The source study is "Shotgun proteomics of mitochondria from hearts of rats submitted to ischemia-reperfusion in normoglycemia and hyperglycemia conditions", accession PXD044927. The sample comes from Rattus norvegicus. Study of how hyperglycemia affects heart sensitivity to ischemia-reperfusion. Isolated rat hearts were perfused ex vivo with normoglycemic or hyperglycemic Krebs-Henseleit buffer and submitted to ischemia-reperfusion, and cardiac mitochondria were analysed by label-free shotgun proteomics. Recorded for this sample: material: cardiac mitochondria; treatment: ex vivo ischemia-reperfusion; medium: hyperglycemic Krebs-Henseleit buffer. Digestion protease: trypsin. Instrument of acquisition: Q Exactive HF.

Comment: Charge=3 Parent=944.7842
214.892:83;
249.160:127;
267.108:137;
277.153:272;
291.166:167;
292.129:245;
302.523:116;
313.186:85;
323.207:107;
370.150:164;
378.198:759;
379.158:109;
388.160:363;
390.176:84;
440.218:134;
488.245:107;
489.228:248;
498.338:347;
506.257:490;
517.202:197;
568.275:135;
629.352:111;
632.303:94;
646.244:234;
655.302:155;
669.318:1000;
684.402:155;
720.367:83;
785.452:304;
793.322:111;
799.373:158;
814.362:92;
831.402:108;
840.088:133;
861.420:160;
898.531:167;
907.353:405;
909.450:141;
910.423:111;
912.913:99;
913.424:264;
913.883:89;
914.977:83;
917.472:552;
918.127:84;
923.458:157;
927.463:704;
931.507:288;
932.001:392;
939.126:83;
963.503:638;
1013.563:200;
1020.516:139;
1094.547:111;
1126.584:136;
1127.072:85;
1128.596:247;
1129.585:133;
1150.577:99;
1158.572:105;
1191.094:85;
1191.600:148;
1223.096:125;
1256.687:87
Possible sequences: {"SYHEEFNPPKEAM(ox)KDDITGEPLIR": 0.99}
Precursor mass error: -4.5 ppm; Intensity explained: 42%; Cleavages seen: 14 of 23; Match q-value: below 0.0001; Protein match: Adenylate kinase 2, mitochondrial (Ak2, P29410); Neutral mass: 2831.331 Da
Assigned peaks: 323.207 int. PPK, 370.150 b3-H2O, 388.160 b3, 498.338 y4, 517.202 b4, 646.244 b5, 684.402 y6, 785.452 y7, 793.322 b6, 861.420 y22+++, 898.531 y8, 907.353 b7, 914.977 y16++, 923.458 precursor-CH4SO+++, 931.507 y17-CH4SO++, 932.001 y17-CH4SO++ M+1, 963.503 y17++, 1013.563 y9, 1020.516 y18++, 1126.584 y20-CH4SO++, 1128.596 y10, 1158.572 y20++, 1191.094 y21-CH4SO++, 1191.600 y21-CH4SO++ M+1, 1223.096 y21++, 1256.687 y11